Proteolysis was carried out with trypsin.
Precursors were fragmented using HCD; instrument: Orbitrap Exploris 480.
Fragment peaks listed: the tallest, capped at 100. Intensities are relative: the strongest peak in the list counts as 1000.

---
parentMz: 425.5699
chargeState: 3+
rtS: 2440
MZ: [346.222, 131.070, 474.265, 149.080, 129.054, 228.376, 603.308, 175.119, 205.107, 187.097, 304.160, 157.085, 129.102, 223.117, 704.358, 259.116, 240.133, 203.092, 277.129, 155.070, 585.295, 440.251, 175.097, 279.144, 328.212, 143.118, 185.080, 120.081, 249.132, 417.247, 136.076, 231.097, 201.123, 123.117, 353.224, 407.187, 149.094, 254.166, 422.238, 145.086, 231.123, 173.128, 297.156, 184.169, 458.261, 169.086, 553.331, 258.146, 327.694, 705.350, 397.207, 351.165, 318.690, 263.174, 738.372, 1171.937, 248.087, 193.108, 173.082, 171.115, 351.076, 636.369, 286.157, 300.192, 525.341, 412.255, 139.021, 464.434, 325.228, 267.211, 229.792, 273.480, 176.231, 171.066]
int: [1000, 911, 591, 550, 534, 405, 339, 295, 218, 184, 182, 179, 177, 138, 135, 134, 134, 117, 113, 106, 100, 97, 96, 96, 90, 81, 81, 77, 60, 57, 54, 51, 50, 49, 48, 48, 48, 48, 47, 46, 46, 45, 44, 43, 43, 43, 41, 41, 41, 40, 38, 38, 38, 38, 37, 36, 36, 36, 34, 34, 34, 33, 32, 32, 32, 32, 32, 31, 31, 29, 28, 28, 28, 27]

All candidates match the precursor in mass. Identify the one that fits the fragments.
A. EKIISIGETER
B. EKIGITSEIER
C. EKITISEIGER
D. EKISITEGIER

D - EKISITEGIER. Matches (b and y ions) = 4 for A, 4 for B, 5 for C and 8 for D.

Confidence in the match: almost certain
Interpreted peaks:
y1 175.119
b2-H2O 240.133
b2 258.146
y2 304.160
b6-H2O(2+) 327.694
b3-H2O 353.224
y3 417.247
b4-H2O 440.251
b4 458.261
y4 474.265
b5-H2O 553.331
y5-H2O 585.295
y5 603.308
y6 704.358